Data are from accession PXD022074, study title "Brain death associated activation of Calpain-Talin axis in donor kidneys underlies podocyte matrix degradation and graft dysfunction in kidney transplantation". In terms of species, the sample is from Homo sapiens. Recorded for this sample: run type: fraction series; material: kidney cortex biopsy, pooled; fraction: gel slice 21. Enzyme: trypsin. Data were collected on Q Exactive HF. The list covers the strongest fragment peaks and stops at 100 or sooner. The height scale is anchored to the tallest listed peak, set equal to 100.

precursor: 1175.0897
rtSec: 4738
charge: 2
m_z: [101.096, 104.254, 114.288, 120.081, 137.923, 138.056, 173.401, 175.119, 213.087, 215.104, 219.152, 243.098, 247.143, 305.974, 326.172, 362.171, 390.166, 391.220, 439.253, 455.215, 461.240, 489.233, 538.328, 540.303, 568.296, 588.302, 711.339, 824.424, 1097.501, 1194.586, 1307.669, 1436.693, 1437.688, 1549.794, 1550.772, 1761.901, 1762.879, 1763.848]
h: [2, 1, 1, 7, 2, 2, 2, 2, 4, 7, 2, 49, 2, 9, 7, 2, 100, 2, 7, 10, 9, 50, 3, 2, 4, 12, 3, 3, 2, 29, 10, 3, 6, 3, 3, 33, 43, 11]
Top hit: (+26.02)-SEFVVPDLELPSWLTTGNYR, 85% or none of these, 15%
Share of listed intensity explained: 70% | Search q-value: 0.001 | Protein match: Ganglioside GM2 activator (GM2A, P17900) | Location: 150-169 | Species: Homo sapiens | Precursor neutral mass: 2348.165 Da | Order not shown by the fragments: S1-E2, P6-D7, L8-E9, P11-W13, T15-Y19
Assignments:
120.081  immonium F
175.119  y1
213.087  int PD
215.104  a2
243.098  b2
247.143  int FV
326.172  int PDL
362.171  a3
390.166  b3
455.215  int PDLE
461.240  a4
489.233  b4
568.296  int PDLEL
588.302  b5
711.339  y6
824.424  y7
1194.586  y10
1307.669  y11
1549.794  y13